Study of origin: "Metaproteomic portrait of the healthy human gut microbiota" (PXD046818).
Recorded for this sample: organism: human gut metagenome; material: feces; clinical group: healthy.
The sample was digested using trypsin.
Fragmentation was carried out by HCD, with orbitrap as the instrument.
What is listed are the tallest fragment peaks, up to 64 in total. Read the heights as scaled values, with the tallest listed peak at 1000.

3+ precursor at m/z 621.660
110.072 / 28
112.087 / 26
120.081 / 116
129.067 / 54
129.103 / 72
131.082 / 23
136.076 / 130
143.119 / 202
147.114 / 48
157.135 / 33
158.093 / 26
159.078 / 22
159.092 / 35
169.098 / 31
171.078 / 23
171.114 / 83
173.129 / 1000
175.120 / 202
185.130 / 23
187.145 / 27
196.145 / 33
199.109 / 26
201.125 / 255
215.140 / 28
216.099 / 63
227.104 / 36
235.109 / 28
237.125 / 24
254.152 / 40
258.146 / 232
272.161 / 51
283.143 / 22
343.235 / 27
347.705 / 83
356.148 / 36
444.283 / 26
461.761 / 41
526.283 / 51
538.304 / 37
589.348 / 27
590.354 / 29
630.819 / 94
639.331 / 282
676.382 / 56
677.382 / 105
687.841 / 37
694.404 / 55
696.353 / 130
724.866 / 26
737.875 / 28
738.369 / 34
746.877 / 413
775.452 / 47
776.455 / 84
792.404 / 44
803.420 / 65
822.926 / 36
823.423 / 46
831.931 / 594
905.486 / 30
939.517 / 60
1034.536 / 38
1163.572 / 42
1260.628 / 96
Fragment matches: 175.120 y1, 538.304 y4, 694.404 y5, 347.705 y5^2, 461.761 y7^2, 526.283 y8^2, 639.331 y10^2, 696.353 y11^2, 746.877 y12^2, 803.420 y13^2, 831.931 y14^2, 201.125 b2, 258.146 b3, 158.093 y1-NH3, 677.382 y5-NH3, 792.404 y6-NH3, 905.486 y7-NH3, 1034.536 y8-NH3, 1163.572 y9-NH3, 1260.628 y10-NH3, 630.819 y10-NH3^2, 687.841 y11-NH3^2, 737.875 y12-H2O^2, 738.369 y12-NH3^2, 822.926 y14-H2O^2, 823.423 y14-NH3^2, 173.129 a2, 143.119 internal LG-CO, 171.114 internal LG, 187.145 internal IT-CO, 199.109 internal PE-CO, 215.140 internal IT, 216.099 internal TN, 227.104 internal PE, 254.152 internal GIT-H2O, 272.161 internal GIT, 356.148 internal PEE, 112.087 immonium R-NH3, 136.076 immonium Y
Leading candidate: SLGITNPEEIDRYSLR
How sure: 0.99
PTMs: none | Chemical formula: C80H131N23O28 | Monoisotopic mass: 1861.9534 Da | Matched intensity: 83% | Cleavages seen: 10 of 15 | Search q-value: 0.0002 | Precursor neutral mass: 1861.958 Da